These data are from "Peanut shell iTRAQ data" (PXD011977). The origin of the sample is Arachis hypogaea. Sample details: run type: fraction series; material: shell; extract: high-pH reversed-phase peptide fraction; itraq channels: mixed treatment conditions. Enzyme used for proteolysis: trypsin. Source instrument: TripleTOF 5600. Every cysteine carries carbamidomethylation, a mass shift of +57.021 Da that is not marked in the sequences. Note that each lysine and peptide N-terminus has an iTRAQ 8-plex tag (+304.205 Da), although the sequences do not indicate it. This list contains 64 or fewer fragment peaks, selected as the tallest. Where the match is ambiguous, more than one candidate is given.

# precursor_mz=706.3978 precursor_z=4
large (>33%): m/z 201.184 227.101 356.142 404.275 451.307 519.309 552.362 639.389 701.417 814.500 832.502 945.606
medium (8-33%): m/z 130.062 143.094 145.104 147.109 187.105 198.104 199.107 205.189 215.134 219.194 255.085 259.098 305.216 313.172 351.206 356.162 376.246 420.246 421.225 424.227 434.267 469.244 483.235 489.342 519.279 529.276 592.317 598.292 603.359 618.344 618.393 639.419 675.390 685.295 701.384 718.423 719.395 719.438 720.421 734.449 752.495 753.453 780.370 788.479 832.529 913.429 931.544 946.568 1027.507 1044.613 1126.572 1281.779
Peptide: VDVTLLPEELESLDNVLSTK, probability 90%
Modified residues: only the fixed ones
Molecular formula: C111[13C]14H212N28[15N]2O42
Calculated mass: 2821.5786 Da
Explained intensity: 36%
Cleavages seen: 8 of 19
Organism: Arachis hypogaea
Annotated peaks:
356.142	int PEE
404.275	b1
519.309	b2
552.362	y2
639.389	y3
701.417	b4-18
719.438	b4
752.495	y4
814.500	b5-18
832.502	b5
945.606	b6